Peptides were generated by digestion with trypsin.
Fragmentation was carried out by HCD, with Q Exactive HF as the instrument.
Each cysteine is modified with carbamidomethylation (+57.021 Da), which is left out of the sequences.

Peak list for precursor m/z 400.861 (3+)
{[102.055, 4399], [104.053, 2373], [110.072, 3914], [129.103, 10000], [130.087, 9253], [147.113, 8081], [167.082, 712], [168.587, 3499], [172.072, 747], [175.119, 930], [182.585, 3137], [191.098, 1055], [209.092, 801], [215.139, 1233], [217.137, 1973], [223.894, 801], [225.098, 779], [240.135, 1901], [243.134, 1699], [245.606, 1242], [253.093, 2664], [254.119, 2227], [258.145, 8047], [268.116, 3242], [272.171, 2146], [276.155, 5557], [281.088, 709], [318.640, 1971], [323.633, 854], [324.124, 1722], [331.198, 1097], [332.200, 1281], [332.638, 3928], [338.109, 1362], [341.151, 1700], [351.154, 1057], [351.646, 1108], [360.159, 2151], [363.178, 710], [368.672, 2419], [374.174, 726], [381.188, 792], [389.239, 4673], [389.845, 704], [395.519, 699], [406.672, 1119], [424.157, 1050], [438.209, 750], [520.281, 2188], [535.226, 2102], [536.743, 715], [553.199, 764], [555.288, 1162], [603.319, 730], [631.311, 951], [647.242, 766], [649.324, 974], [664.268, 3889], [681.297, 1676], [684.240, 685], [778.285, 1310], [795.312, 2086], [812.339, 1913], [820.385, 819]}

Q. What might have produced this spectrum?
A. KDHGNEMIEK (very high, 99%)

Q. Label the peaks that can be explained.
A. imm(E) 102.055 | imm(M) 104.053 | imm(H) 110.072 | y1-H2O 129.103 | y1-NH3 130.087 | y1 147.113 | internal-GN 172.072 | b3-NH3²⁺ 182.585 | b3²⁺ 191.098 | internal-IE-CO 215.139 | internal-DH-CO 225.098 | internal-IE 243.134 | internal-DH 253.093 | y2-H2O 258.145 | b5-NH3²⁺ 268.116 | y2 276.155 | b6-NH3²⁺ 332.638 | b6²⁺ 341.151 | b3-H2O 363.178 | internal-EMI 374.174 | b3 381.188 | y3 389.239 | b7²⁺ 406.672 | internal-DHGN 424.157 | b4 438.209 | y4 520.281 | b5-NH3 535.226 | y9²⁺ 536.743 | y5-H2O 631.311 | y5 649.324 | b6-NH3 664.268 | b6 681.297 | b7-NH3 795.312 | b7 812.339 | y7 820.385

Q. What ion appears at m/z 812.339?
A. Assignment for m/z 812.339: b7, i.e. the first 7 residues (KDHGNEM), charge 1+.

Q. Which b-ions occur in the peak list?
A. b3, b4, b6 and b7.

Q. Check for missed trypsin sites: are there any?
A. No cut occurred after K1, so the count is 1.

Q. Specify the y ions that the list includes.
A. y1, y2, y3, y4, y5, y7 and y9.